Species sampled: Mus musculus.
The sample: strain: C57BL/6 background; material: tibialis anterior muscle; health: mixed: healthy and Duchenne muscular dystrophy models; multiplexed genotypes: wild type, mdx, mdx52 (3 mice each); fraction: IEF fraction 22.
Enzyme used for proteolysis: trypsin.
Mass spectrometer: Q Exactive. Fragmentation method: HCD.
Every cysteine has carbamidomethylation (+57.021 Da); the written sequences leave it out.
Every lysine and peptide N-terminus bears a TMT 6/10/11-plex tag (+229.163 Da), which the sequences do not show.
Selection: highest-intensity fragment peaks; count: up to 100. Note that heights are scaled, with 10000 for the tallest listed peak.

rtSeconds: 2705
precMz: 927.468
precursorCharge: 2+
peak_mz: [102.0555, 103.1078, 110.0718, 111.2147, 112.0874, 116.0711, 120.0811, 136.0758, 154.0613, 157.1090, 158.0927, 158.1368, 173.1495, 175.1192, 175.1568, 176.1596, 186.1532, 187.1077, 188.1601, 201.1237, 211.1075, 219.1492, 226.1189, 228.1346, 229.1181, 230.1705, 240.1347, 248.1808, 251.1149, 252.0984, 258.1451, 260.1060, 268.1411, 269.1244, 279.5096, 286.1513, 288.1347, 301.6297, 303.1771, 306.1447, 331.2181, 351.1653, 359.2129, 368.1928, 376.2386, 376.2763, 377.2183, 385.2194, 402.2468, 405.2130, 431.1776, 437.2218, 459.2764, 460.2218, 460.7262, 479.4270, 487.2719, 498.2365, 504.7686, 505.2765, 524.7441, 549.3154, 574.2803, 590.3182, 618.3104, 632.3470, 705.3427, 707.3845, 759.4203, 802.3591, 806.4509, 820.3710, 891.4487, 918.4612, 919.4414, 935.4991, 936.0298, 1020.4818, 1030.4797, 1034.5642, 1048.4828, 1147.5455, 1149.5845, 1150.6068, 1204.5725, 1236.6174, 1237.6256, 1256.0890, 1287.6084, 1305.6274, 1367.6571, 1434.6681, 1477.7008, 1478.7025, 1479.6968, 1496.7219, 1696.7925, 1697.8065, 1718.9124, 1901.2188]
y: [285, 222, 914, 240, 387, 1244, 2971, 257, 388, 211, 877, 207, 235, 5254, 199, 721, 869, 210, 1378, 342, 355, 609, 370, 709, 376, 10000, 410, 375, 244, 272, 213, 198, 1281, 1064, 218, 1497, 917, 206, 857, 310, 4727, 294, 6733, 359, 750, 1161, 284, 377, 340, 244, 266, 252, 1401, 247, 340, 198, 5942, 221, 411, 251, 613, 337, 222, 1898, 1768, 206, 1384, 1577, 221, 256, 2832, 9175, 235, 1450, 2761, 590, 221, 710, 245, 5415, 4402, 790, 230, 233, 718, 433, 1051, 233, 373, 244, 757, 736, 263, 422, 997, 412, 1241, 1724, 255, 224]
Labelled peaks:
175.12	y1
303.18	y2
402.25	y3
549.32	y4
707.38	y6
806.45	y7
935.50	y8
1034.56	y9
1149.58	y10
1236.62	y11
1367.66	y12
359.21	b1
487.27	b2
618.31	b3
705.34	b4
820.37	b5
919.44	b6
1048.48	b7
1147.55	b8
1204.57	b9
1305.63	b10
157.11	y1-H2O
158.09	y1-NH3
286.15	y2-NH3
385.22	y3-NH3
632.35	y5-H2O
1477.70	y13-H2O
1478.70	y13-NH3
802.36	b5-H2O
1030.48	b7-H2O
1287.61	b10-H2O
1434.67	b11-H2O
331.22	a1
459.28	a2
590.32	a3
891.45	a6
1020.48	a7
918.46	prec-H2O²⁺
201.12	internal VE-CO
211.11	internal VE-H2O
228.13	internal VQ
229.12	internal VE
240.13	internal VGT-H2O
258.15	internal VGT
260.11	internal QM
288.13	internal GTF-H2O
306.14	internal GTF
405.21	internal VGTF
431.18	internal SDVE
102.06	imm(E)
112.09	imm(R-NH3)
120.08	imm(F)
230.17	whole tag
Shortlist:
* EQMSDVEVGTFVQR - 99%
Modifications: only the fixed ones
Chemical formula: C76[13C]4H129N20[15N]O27S
Calculated mass: 1852.9192 Da
Bond coverage: 13 of 13
Protein: Enoyl-CoA hydratase domain-containing protein 2, mitochondrial (Echdc2, Q3TLP5)
Protein positions: 104-117
Organism: Mus musculus
Measured neutral mass: 1852.921 Da
Residues the ladder does not order: none